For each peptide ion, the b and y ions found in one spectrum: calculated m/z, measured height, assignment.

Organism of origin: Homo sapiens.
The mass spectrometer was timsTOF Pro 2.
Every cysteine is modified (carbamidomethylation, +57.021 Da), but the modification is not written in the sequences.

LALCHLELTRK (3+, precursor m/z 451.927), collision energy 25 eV
404.262 <34> <y3>, 448.769 <63> <y7^2>, 517.346 <17> <y4>, 528.785 <30> <y8^2>, 585.327 <51> <y9^2>, 595.302 <26> <b5>, 620.845 <100> <y10^2>, 646.388 <26> <y5>,
759.472 <19> <y6>, 896.531 <29> <y7>, 1056.562 <23> <y8>

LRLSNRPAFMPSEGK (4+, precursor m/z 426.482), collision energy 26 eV
370.730 <74> <b6^2>, 420.209 <51> <y4>, 454.775 <72> <b8^2>, 470.309 <56> <b4>, 517.262 <100> <y5>, 528.309 <84> <b9^2>, 593.829 <45> <b10^2>, 617.306 <55> <y11^2>,
642.356 <26> <b11^2>, 740.453 <23> <b6>, 908.542 <45> <b8>

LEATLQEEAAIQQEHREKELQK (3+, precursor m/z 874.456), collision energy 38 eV
243.134 <35> <b2>, 314.171 <81> <b3>, 388.255 <61> <y3>, 415.219 <78> <b4>, 528.303 <47> <b5>, 645.393 <38> <y5>, 656.361 <72> <b6>, 726.881 <84> <y11^2>,
774.436 <52> <y6>, 783.423 <75> <y12^2>, 785.404 <84> <b7>, 818.942 <100> <y13^2>, 854.460 <90> <y14^2>, 918.982 <64> <y15^2>, 983.503 <89> <y16^2>, 1047.532 <83> <y17^2>,
1104.074 <51> <y18^2>, 1154.598 <93> <y19^2>, 1174.098 <54> <b20^2>, 1190.117 <97> <y20^2>, 1254.638 <86> <y21^2>

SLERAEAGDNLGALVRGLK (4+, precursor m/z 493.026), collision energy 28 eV
317.218 <29> <y3>, 343.240 <55> <y6^2>, 378.758 <46> <y7^2>, 379.196 <32> <b7^2>, 407.269 <96> <y8^2>, 463.811 <32> <y9^2>, 465.220 <27> <b9^2>, 473.319 <11> <y4>,
486.267 <9> <b4>, 520.832 <38> <y10^2>, 522.241 <9> <b10^2>, 557.304 <18> <b5>, 572.388 <45> <y5>, 578.346 <28> <y11^2>, 606.857 <21> <y12^2>, 607.294 <12> <b12^2>,
642.375 <27> <y13^2>, 685.472 <63> <y6>, 686.347 <40> <b6>, 699.355 <27> <b14^2>, 756.509 <55> <y7>, 757.384 <6> <b7>, 813.531 <100> <y8>, 814.405 <33> <b8>,
855.450 <19> <b17^2>, 926.615 <19> <y9>, 929.432 <32> <b9>, 1040.657 <18> <y10>, 1043.475 <21> <b10>, 1212.706 <21> <y12>